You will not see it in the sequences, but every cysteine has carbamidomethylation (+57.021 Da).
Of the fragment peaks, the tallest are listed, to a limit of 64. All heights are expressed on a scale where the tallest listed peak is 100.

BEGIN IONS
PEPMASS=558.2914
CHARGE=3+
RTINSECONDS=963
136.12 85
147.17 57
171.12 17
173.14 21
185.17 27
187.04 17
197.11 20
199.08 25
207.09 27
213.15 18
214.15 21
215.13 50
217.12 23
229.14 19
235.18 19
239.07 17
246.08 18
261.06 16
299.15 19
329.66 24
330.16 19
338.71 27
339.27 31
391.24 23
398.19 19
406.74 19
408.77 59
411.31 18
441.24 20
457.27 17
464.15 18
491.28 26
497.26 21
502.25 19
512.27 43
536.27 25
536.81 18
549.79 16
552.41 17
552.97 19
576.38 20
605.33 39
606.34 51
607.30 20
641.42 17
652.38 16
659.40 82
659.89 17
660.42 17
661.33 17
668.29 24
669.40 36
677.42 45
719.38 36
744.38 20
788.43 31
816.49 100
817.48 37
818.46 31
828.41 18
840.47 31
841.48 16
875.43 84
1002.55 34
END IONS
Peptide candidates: {"QLITHTYPIDDTQK": "90%"}
PTMs: none; Formula: C74H117N19O25; Bonds covered: 6 of 13; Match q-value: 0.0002; Source protein: Alcohol dehydrogenase zinc-binding domain protein (Nmar_1079, A9A4J7); Protein positions: 311-324; Observed mass: 1671.852 Da; Stretches of unproven order: Q1-I3, T4-Y7, D11-Q13
Peaks accounted for: 147.17 = y1 | 491.28 = y4 | 606.34 = y5 | 719.38 = y6 | 816.49 = y7 | 408.77 = y7(2+) | 659.89 = y11(2+) | 576.38 = b5-NH3 | 677.42 = b6-NH3 | 214.15 = a2 | 552.41 = precursor-H2O(3+) | 136.12 = immonium Y | 607.30 = y5 isotope | 817.48 = y7 isotope

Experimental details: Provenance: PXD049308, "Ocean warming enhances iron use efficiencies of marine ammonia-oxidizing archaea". The material is from Nitrosopumilus maritimus SCM1. The sample: strain: SCM1; material: whole cells; medium: trace metal clean medium with 1 mM ammonia. Protein cleavage by trypsin. Which instrument? Orbitrap Fusion. Fragment tolerance: 0.5 m/z.